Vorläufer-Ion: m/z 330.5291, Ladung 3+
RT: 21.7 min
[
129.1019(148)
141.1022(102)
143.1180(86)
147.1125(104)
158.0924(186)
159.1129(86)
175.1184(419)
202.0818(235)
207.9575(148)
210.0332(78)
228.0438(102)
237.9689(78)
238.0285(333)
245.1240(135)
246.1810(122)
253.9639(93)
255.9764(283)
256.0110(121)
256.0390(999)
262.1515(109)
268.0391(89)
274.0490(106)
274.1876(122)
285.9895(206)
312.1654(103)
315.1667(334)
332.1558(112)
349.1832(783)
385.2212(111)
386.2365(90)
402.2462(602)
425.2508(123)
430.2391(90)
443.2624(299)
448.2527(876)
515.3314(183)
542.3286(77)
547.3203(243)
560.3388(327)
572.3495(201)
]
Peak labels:
y1 +R	175.1184
y2 +S	262.1515
y3 +S	349.1832
y4 +V	448.2527
y5 +V	547.3203
b3 +K[+114.0429]SL	443.2624
b4 +V	542.3286
y1-NH3	158.0924
y2-NH3	245.1240
y3-NH3	332.1558
y4-H2O	430.2391
b2-H2O	312.1654
b3-H2O	425.2508
Possible identities:
1) K[+114.0429]SLVVSSR (almost certain)
Molecular formula: C41H76N14O14
Calculated monoisotopic mass: 988.5665 Da
Precursor error: -1.1 ppm
Share of listed intensity explained: 39%
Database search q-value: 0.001
Species: Mus musculus

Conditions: Origin (species): Mus musculus. Protease: trypsin. Setup: Orbitrap Fusion Lumos, HCD.